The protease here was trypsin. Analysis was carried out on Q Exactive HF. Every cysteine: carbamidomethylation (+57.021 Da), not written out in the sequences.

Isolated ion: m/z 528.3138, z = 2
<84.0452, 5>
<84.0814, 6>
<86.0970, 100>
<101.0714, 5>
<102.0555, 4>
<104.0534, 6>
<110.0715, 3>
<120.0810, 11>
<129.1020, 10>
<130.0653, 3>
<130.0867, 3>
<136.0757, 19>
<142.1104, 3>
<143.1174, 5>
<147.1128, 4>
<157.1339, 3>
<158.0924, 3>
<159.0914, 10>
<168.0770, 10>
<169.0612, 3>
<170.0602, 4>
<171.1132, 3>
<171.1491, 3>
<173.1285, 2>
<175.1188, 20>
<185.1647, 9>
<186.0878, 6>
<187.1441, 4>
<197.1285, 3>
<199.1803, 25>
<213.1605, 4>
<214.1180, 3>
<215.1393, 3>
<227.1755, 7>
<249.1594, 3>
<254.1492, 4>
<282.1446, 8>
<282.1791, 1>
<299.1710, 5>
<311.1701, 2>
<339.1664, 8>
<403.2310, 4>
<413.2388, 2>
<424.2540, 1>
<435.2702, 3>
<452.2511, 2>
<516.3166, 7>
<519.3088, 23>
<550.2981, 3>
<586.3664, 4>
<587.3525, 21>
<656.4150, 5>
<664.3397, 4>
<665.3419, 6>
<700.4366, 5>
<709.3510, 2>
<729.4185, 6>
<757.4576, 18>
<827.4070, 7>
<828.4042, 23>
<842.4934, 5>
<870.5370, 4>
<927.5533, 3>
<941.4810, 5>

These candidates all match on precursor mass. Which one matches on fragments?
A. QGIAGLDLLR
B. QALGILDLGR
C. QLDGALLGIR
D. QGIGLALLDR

D, i.e. QGIGLALLDR. Matched fragment ions of the b and y series: 7 for A, 2 for B, 2 for C and 10 for D.

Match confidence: 99%
Identified fragments:
- 175.1188: y1
- 403.2310: y3
- 516.3166: y4
- 587.3525: y5
- 700.4366: y6
- 757.4576: y7
- 870.5370: y8
- 927.5533: y9
- 186.0878: b2
- 299.1710: b3
- 168.0770: b2-H2O
- 169.0612: b2-NH3
- 282.1446: b3-NH3
- 339.1664: b4-NH3
- 452.2511: b5-NH3
- 101.0714: a1
- 158.0924: a2
- 519.3088: precursor-H2O++
- 143.1174: int GI-CO
- 171.1132: int GI
- 413.2388: int ALLD
- 84.0452: imm(Q-NH3)
- 86.0970: imm(L/I)
Likely also present: LLYNDFLR [z=2] - b2 227.1755, y3 435.2702, y4 550.2981, y5 664.3397, y6 827.4070